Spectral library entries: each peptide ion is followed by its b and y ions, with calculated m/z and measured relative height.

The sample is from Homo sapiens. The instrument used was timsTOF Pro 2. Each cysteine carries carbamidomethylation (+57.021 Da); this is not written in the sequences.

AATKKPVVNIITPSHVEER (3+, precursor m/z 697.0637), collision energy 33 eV
427.212	744	y_7++
455.279	921	b_9++
500.319	766	b_5
511.821	394	b_10++
568.364	594	b_11++
618.887	588	b_12++
696.440	494	b_7
697.375	55	y_12++
795.436	599	y_14++
853.416	999	y_7
859.483	516	y_15++
893.515	527	b_17++
954.464	444	y_8
1067.548	577	y_9
1135.720	389	b_11

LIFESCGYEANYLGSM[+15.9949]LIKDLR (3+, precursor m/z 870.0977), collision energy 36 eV
496.284	493	y_8++
524.795	999	y_9++
581.337	849	y_10++
819.930	674	y_14++
970.434	632	b_8
1048.582	602	y_9
1161.045	656	b_20++
1161.666	512	y_10

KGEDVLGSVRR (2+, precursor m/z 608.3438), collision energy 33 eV
517.320	485	y_4
529.262	524	b_5
574.342	431	y_5
642.346	500	b_6
885.468	407	b_9
1030.564	999	y_9
1041.569	455	b_10

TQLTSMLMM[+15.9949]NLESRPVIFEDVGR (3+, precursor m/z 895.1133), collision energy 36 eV
230.114	585	b_2
343.198	999	b_3
444.245	596	b_4
531.277	892	b_5
575.278	516	y_5
662.318	569	b_6
702.367	575	y_12++
775.402	521	b_7
889.449	285	y_15++
1011.511	639	y_17++
1031.552	532	y_9
1055.031	693	b_18++
1077.031	967	y_18++
1120.547	988	y_19++
1171.071	725	y_20++
1227.613	634	y_21++

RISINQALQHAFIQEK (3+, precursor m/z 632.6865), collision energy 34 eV
259.153	667	y_4++
292.679	717	b_5++
356.709	572	b_6++
357.224	543	b_3
392.227	609	b_7++
404.214	601	y_3
436.735	547	y_7++
470.309	808	b_4
500.764	539	y_8++
512.799	825	b_9++
517.298	344	y_4
581.328	452	b_10++
584.351	796	b_5
592.825	469	y_10++
616.847	800	b_11++
656.854	999	y_11++
664.366	415	y_5
690.381	721	b_12++
712.410	365	b_6
735.404	746	y_6
746.923	174	b_13++
770.418	236	y_13++
783.447	315	b_7
810.952	539	b_14++
872.462	282	y_7
875.473	543	b_15++
896.531	315	b_8
1000.521	381	y_8
1024.590	642	b_9
1113.605	551	y_9

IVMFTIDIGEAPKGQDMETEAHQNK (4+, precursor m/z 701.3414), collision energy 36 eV
344.200	906	b_3
597.310	500	y_5
665.788	999	y_11++
726.353	668	y_6
806.873	773	y_14++
906.913	738	y_16++
935.423	558	y_17++
991.965	587	y_18++
1049.479	134	y_19++
1156.545	197	y_21++
1230.079	563	y_22++

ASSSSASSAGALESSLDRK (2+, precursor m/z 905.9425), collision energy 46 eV
303.214	486	y_2
418.241	999	y_3
420.173	450	b_5
578.242	359	b_7
665.274	395	b_8
705.389	498	y_6
736.311	355	b_9
834.432	359	y_7
864.369	454	b_11
947.516	691	y_8
1018.553	221	y_9
1075.574	265	y_10
1146.611	426	y_11
1233.643	600	y_12
1320.675	126	y_13
1391.713	351	y_14